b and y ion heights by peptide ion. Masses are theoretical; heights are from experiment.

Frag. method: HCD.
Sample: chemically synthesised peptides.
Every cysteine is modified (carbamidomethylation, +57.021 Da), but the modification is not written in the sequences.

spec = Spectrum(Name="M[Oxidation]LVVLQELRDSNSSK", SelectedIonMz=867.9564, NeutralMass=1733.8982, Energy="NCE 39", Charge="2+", peak_list={147.113: (12, "y1"), 234.145: (13, "y2"), 261.127: (84, "b2"), 321.177: (10, "y3"), 360.195: (100, "b3"), 435.220: (4, "y4"), 459.264: (7, "b4"), 522.252: (11, "y5"), 582.286: (1, "y10 2+"), 637.279: (7, "y6"), 638.828: (5, "y11 2+"), 688.362: (4, "y12 2+"), 737.897: (2, "y13 2+"), 793.380: (7, "y7"), 906.464: (25, "y8"), 1035.506: (23, "y9"), 1163.565: (26, "y10"), 1213.661: (1, "b10"), 1276.649: (43, "y11"), 1300.693: (1, "b11"), 1375.718: (41, "y12"), 1474.786: (15, "y13"), 1587.870: (1, "y14")})

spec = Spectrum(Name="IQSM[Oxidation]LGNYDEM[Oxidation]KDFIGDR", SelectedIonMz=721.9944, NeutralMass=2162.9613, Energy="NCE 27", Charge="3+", peak_list={175.119: (6, "y1"), 242.150: (37, "b2"), 329.182: (5, "b3"), 347.167: (7, "y3"), 460.251: (4, "y4"), 476.217: (3, "b4"), 499.242: (2, "y8 2+"), 563.763: (2, "y9 2+"), 589.301: (2, "b5"), 607.320: (7, "y5"), 621.277: (3, "y10 2+"), 702.809: (4, "y11 2+"), 722.347: (33, "y6"), 759.830: (4, "y12 2+"), 779.332: (2, "b13 2+"), 788.341: (33, "y13 2+"), 844.883: (18, "y14 2+"), 850.442: (2, "y7"), 918.401: (10, "y15 2+"), 961.917: (100, "y16 2+"), 997.477: (2, "y8"), 1025.946: (6, "y17 2+"), 1126.520: (2, "y9"), 1241.547: (2, "y10"), 1575.674: (1, "y13")})

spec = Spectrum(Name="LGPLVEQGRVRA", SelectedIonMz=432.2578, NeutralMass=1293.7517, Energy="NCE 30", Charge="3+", peak_list={171.113: (7, "b2"), 268.166: (5, "b3"), 343.706: (7, "y6 2+"), 345.224: (1, "y3"), 408.228: (15, "y7 2+"), 457.762: (77, "y8 2+"), 514.304: (78, "y9 2+"), 562.830: (53, "y10 2+"), 591.341: (100, "y11 2+")})